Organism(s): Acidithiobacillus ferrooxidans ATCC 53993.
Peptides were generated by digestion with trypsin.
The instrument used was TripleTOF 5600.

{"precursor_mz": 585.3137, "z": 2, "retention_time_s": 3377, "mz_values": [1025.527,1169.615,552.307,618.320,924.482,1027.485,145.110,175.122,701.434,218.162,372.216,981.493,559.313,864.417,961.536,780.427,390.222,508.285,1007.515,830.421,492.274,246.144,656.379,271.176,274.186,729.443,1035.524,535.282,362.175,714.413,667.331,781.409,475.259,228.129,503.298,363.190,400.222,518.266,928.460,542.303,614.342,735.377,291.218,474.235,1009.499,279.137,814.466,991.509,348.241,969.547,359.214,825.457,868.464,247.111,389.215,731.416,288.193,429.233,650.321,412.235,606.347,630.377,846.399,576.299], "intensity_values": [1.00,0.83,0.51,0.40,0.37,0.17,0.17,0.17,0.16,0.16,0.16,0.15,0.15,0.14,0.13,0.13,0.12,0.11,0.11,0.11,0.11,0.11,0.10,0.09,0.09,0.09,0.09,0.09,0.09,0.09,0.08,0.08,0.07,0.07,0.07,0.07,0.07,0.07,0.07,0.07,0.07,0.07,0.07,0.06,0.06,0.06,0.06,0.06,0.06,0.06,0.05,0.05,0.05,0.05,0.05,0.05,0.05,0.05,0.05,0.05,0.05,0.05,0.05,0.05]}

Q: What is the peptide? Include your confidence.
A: [iTRAQ4plex]-TGSIDYTLR (confidence 99%)

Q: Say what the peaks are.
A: 145.110 -> intact tag; 175.122 -> y1; 218.162 -> a1; 271.176 -> y2-NH3; 503.298 -> b4; 535.282 -> y4-NH3; 552.307 -> y4; 618.320 -> b5; 650.321 -> y5-NH3; 667.331 -> y5; 780.427 -> y6; 864.417 -> b7-H2O; 924.482 -> y8

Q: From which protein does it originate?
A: Octaprenyl diphosphate synthase (A4H96_14865, A0A179B6J5), residues 277 to 285 (shared; other genes: 1).